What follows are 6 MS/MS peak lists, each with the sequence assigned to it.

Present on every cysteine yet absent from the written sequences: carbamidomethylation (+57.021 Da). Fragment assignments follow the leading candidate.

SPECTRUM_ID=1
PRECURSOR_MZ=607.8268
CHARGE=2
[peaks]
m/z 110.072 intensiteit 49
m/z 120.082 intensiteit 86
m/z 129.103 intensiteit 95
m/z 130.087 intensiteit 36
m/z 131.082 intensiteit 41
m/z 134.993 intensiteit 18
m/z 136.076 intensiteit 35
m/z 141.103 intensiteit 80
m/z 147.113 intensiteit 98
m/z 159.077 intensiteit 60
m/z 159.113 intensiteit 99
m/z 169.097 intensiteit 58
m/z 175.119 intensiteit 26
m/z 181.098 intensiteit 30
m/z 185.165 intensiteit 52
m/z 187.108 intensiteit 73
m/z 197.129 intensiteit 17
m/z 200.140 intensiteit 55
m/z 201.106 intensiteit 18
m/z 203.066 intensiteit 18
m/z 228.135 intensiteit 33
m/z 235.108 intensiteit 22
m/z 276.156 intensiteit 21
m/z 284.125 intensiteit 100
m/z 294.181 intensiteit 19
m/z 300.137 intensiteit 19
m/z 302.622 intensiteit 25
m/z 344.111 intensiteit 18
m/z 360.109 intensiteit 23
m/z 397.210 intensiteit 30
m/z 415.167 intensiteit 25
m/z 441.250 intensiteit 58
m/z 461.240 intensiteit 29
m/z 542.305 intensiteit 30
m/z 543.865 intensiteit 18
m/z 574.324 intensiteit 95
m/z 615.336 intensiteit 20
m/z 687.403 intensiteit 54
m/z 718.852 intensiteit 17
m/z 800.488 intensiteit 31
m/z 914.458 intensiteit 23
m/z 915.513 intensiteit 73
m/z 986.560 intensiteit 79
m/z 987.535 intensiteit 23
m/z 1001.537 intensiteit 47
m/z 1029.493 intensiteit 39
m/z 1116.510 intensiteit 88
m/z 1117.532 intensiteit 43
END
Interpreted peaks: y1 +K (147.113) | y2 +E (276.156) | y4 +NA (461.240) | y5 +I (574.324) | y6 +I (687.403) | y7 +L (800.488) | y8 +D (915.513) | y9 +A (986.560) | y10^2 +P (542.305) | b3 +MPA (300.137) | b4 +D (415.167) | y1-H2O (129.103) | y1-NH3 (130.087) | a2 (201.106) | PAD internal (284.125) | PADL internal (397.210)
Candidate: MPADLIINAEK, firm
Chemical formula: C53H91N13O17S | Intensity explained: 39% | Protein's organism: Brachypodium distachyon | Neutral mass: 1213.639 Da

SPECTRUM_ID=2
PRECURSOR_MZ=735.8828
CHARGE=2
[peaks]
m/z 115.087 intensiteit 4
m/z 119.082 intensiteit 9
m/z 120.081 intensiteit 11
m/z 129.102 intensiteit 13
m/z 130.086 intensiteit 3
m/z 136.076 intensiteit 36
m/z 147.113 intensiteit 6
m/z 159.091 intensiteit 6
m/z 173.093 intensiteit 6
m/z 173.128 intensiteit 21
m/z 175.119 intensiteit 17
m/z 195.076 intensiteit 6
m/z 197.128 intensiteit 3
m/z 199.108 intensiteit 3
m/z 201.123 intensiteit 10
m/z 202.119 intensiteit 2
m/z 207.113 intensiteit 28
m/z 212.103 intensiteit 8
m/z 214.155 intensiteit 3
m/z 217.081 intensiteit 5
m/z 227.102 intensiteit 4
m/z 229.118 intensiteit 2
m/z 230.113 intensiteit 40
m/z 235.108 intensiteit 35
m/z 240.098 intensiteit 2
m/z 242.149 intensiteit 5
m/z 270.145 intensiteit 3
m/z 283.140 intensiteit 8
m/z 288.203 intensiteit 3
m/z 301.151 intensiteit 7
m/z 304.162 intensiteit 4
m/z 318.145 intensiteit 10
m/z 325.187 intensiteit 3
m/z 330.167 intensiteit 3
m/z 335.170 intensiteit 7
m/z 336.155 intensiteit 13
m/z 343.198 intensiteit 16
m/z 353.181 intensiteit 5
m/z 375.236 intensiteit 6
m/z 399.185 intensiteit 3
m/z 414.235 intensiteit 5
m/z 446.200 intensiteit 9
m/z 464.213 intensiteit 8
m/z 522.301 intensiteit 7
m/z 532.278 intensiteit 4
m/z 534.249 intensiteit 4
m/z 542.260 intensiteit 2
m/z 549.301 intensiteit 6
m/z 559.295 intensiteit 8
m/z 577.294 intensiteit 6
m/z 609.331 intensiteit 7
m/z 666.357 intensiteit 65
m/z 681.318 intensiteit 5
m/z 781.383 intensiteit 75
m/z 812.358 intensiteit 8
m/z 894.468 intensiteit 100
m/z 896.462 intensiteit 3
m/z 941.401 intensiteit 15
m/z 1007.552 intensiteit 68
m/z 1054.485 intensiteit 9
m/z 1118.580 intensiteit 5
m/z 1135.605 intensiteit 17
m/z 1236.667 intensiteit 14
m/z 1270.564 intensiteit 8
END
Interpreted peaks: y1 +R (175.119) | y2 +I (288.203) | y3 +S (375.236) | y4 +F (522.301) | y5 +S (609.331) | y6 +G (666.357) | y7 +D (781.383) | y8 +L (894.468) | y9 +L (1007.552) | y10 +Q (1135.605) | y11 +T (1236.667) | b2 +YA (235.108) | b3 +T (336.155) | b4 +Q (464.213) | b5 +L (577.294) | y10-NH3 (1118.580) | b3-H2O (318.145) | b4-H2O (446.200) | a2 (207.113) | a5 (549.301) | AT internal (173.093) | SI-CO internal (173.128) | SI internal (201.123) | TQ-CO internal (202.119) | TQ-H2O internal (212.103) | QL-CO internal (214.155) | LD internal (229.118) | TQ internal (230.113) | QL internal (242.149) | ATQ-H2O internal (283.140) | ATQ internal (301.151) | TQL-H2O internal (325.187) | TQL internal (343.198) | ATQL internal (414.235) | F immonium (120.081) | Y immonium (136.076)
Candidate: YATQLLDGSFSIR, firm
Chemical formula: C66H103N17O21 | Intensity explained: 82% | Protein's organism: Brachypodium distachyon | Neutral mass: 1469.751 Da

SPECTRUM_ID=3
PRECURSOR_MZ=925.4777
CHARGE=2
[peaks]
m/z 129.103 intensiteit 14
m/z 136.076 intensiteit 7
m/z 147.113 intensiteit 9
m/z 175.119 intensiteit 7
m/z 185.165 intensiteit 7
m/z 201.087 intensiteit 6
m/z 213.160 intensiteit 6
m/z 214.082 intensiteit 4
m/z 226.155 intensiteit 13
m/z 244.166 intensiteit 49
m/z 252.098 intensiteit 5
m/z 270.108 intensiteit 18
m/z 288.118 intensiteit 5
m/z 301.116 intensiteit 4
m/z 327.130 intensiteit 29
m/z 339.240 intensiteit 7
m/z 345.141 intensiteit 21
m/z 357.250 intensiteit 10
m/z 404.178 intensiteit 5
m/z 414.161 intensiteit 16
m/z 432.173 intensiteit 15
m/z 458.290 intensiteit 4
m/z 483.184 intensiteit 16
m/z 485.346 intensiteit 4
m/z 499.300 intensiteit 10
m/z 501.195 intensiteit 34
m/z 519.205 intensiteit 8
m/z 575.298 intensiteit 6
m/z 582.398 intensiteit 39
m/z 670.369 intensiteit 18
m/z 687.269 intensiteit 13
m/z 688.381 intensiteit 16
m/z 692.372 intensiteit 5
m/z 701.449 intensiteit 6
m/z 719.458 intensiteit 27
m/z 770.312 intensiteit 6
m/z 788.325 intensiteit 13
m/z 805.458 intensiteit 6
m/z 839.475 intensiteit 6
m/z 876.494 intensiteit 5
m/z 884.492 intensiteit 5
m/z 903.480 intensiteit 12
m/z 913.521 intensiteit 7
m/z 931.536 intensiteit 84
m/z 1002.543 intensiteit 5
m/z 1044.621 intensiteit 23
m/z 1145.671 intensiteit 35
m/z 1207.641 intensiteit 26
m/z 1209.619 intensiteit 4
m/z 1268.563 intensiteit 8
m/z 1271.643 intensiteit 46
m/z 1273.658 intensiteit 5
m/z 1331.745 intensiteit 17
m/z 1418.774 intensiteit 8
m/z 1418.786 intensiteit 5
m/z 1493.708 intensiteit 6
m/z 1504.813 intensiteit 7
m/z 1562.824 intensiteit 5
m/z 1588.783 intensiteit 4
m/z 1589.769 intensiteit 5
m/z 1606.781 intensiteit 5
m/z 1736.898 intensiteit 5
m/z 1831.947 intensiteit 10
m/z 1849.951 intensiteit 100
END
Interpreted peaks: y1 +K (147.113) | y2 +P (244.166) | y3 +L (357.250) | y4 +K (485.346) | y5 +P (582.398) | y6 +H (719.458) | y8 +PD (931.536) | y9 +L (1044.621) | y10 +T (1145.671) | y11 +W (1331.745) | y12 +S (1418.774) | y14 +GS (1562.824) | y16 +SS (1736.898) | b2 +(+42.01)-AS (201.087) | b3 +S (288.118) | b4 +G (345.141) | b5 +S (432.173) | b6 +S (519.205) | b12 (1268.563) | b14 +PK (1493.708) | b15 +L (1606.781) | y1-H2O (129.103) | y2-H2O (226.155) | y3-H2O (339.240) | y8-H2O (913.521) | b3-H2O (270.108) | b4-H2O (327.130) | b5-H2O (414.161) | b6-H2O (501.195) | b7-H2O (687.269) | b8-H2O (788.325) | b15-H2O (1588.783) | b15-NH3 (1589.769) | a5 (404.178) | prec (1849.951) | PDHPKL internal (688.381)
Candidate: (+42.01)-ASSGSSWTLPDHPKLPK, firm
Chemical formula: C83H128N22O26 | Intensity explained: 73% | Protein's organism: Brachypodium distachyon | Neutral mass: 1848.941 Da

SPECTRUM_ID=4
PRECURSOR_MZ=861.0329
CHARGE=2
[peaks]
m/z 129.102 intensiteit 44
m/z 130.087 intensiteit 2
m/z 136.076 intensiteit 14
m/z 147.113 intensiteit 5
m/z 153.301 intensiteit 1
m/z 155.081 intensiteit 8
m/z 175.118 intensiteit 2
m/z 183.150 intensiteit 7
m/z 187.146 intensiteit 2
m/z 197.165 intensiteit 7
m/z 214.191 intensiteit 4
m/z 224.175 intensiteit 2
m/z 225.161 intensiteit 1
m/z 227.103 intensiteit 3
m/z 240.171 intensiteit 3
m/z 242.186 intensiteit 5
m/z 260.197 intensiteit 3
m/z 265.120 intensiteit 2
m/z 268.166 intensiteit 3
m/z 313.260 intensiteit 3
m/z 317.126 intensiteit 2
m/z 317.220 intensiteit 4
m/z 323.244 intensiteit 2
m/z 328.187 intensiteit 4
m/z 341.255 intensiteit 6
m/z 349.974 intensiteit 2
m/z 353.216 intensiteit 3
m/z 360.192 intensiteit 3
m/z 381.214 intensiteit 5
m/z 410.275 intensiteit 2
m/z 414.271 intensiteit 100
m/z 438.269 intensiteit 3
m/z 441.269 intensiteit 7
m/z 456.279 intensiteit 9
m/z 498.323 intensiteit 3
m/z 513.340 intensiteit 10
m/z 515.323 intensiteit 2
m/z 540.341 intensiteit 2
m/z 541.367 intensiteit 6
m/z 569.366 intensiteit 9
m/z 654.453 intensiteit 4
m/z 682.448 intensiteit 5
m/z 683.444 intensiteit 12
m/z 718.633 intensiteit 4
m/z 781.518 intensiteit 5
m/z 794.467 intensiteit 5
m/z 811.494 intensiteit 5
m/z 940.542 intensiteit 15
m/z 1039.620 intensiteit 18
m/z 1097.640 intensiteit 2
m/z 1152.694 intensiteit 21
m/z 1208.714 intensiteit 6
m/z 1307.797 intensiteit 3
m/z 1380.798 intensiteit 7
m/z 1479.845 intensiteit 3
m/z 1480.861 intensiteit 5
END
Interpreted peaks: y1 +K (147.113) | y2 +I (260.197) | y3 +G (317.220) | y4 +P (414.271) | y5 +V (513.340) | y7 +GI (683.444) | y8 +Q (811.494) | y9 +E (940.542) | y10 +V (1039.620) | y11 +L (1152.694) | y13 +DI (1380.798) | b2 +KI (242.186) | b3 +V (341.255) | b4 +D (456.279) | b5 +I (569.366) | b6 +L (682.448) | b7 +V (781.518) | b11 (1208.714) | b12 +V (1307.797) | y1-H2O (129.102) | y1-NH3 (130.087) | y8-NH3 (794.467) | b2-H2O (224.175) | b2-NH3 (225.161) | b3-H2O (323.244) | b4-H2O (438.269) | a2 (214.191) | a3 (313.260) | a5 (541.367) | a6 (654.453) | PG internal (155.081) | PGI internal (268.166) | IVD internal (328.187) | IVDI internal (441.269)
Candidate: KIVDILVEQGIVPGIK, firm
Chemical formula: C80H141N19O22 | Intensity explained: 82% | Protein's organism: Brachypodium distachyon | Neutral mass: 1720.051 Da

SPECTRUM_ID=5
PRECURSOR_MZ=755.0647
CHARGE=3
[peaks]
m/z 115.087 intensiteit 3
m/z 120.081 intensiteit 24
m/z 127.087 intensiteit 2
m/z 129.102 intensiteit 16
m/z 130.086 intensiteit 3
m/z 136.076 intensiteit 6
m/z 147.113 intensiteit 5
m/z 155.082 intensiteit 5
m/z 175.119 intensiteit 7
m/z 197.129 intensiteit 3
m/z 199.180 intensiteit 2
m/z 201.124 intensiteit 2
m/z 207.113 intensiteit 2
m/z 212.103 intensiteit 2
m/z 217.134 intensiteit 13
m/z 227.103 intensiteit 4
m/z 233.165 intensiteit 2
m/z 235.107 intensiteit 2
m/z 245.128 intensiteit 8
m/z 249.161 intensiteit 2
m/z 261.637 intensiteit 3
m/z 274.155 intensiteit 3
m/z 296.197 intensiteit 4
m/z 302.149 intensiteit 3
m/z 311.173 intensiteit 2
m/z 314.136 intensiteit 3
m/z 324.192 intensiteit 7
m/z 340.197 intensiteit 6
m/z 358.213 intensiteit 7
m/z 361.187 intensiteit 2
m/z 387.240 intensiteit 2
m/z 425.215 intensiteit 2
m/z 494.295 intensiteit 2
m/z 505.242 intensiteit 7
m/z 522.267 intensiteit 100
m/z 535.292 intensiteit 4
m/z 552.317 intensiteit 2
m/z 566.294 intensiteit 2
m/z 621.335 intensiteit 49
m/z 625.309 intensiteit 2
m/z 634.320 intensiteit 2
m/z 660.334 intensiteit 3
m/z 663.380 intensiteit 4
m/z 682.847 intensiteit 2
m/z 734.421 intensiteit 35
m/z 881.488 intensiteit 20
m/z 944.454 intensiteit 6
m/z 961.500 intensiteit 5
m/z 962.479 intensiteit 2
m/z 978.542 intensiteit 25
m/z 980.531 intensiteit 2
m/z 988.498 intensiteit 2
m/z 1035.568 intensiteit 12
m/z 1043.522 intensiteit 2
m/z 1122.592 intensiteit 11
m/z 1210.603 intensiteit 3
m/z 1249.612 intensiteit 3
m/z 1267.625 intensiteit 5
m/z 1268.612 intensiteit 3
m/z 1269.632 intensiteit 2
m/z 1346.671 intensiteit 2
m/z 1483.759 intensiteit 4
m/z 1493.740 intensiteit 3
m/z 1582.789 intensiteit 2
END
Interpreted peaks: y1 +R (175.119) | y3 +SY (425.215) | y4 +P (522.267) | y4^2 (261.637) | y5 +V (621.335) | y5^2 (311.173) | y6 +L (734.421) | y7 +F (881.488) | y8 +P (978.542) | y9 +G (1035.568) | y10 +S (1122.592) | y14 (1582.789) | b3 +(-17.03)-QLV (324.192) | y4-NH3 (505.242) | b2-H2O (207.113) | b6-H2O (535.292) | b7-H2O (663.380) | b12-H2O (1210.603) | b13-H2O (1267.625) | b13-NH3 (1268.612) | b13-H2O^2 (634.320) | b14-H2O^2 (682.847) | a2 (197.129) | a3 (296.197) | GP-CO internal (127.087) | GP internal (155.082) | PF-CO internal (217.134) | PE internal (227.103) | SF internal (235.107) | PF internal (245.128) | GPF internal (302.149) | PES internal (314.136) | PFL internal (358.213) | F immonium (120.081) | Y immonium (136.076)
Candidate: (-17.03)-QLVATGKPESFSGPFLVPSYR, firm
Chemical formula: C106H159N25O30 | Intensity explained: 81% | Protein's organism: Brachypodium distachyon | Neutral mass: 2262.172 Da

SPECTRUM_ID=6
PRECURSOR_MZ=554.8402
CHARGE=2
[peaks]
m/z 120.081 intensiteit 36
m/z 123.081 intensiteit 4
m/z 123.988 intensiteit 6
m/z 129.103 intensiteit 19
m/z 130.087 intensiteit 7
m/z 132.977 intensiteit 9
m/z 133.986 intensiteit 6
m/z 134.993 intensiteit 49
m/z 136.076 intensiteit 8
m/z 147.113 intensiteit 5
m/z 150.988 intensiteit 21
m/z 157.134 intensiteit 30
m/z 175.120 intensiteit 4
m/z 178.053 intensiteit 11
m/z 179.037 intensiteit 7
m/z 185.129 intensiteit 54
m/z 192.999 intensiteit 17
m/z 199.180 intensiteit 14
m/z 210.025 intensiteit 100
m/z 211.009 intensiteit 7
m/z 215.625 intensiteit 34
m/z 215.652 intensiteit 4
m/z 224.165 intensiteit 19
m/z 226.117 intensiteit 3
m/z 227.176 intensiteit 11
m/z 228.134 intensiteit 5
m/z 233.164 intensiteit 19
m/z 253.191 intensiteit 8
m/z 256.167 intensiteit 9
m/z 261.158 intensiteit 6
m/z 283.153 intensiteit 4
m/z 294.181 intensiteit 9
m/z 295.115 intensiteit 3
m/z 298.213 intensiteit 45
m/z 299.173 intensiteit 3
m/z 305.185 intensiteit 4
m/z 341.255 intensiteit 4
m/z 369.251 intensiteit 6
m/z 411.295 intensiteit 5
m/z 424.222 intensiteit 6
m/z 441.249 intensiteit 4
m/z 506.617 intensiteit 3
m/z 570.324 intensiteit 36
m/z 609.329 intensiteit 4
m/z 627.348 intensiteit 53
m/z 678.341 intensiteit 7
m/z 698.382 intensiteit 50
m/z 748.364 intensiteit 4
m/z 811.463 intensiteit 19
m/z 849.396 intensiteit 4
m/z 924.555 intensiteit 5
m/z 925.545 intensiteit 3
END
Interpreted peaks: y1 +K (147.113) | y3 +TG (305.185) | y6 +PPA (570.324) | y7 +G (627.348) | y8 +A (698.382) | y9 +L (811.463) | y10 +L (924.555) | b2 +AL (185.129) | b3 +L (298.213) | b4 +L (411.295) | y1-H2O (129.103) | y1-NH3 (130.087) | y7-H2O (609.329) | a2 (157.134) | AGP internal (226.117) | PPATG internal (424.222)
Candidate: ALLLAGPPATGK, firm
Chemical formula: C51H89N13O14 | Intensity explained: 42% | Protein's organism: Brachypodium distachyon | Neutral mass: 1107.666 Da

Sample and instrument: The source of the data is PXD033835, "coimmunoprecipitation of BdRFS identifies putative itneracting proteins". Organism(s): Brachypodium distachyon. Co-IP eluates run briefly on 12.5% SDS-PAGE, excised as single band, reduced, alkylated, in-gel trypsin digested; nanoLC on C18 PepMap 25 cm, 30 min gradient; Q Exactive HF-X top-15 DDA with HCD. Proteins were proteolysed with trypsin. The software merged each recognised isotope cluster into one peak at charge 1.